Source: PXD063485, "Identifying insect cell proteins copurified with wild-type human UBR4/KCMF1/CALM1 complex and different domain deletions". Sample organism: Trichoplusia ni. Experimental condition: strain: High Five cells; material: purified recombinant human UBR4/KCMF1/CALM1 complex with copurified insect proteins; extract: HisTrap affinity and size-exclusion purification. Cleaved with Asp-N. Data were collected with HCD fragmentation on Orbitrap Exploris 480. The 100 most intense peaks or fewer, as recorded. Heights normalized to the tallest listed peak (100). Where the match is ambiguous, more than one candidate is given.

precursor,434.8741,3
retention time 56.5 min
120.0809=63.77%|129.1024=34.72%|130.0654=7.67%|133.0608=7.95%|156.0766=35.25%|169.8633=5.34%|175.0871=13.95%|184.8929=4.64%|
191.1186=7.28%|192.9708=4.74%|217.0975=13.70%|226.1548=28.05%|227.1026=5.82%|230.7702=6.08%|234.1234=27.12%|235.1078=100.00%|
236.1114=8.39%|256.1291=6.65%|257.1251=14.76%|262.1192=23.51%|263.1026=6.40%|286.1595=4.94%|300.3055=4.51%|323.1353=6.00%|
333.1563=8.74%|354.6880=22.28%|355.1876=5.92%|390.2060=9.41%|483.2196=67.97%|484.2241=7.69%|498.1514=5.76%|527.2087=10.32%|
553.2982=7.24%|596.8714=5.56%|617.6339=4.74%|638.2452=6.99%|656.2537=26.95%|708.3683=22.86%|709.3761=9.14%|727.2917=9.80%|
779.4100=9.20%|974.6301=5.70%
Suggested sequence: DFNFAPKPETH
Reliability: 99%
PTMs: none; Elemental formula: C60H83N15O18; Calculated mass: 1301.6041 Da; Error: -2.7 ppm; Intensity explained: 70%; Backbone bonds with an ion: 6 of 10; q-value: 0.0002; From protein: RalBP1-associated Eps domain-containing protein 1 (LOC113508968, A0A7E5X5G3); Species: Trichoplusia ni; Observed mass: 1301.600 Da; Residues whose order the peaks leave open: D1-F2, N3-F4, P6-K7, P8-E9
Peak annotations: y1 +H 156.08; y2 +T 257.13; y4 +PE 483.22; y6 +PK 708.37; y6++ 354.69; y7 +A 779.41; y7++ 390.21; b2 +DF 263.10; a2 235.11; int. PK 226.15; int. PE 227.10; int. FN-CO 234.12; int. FN 262.12; int. NFA 333.16; int. PKPET 553.30; imm F 120.08; a2 M+1 236.11; y6++ M+1 355.19; y4 M+1 484.22; y6 M+1 709.38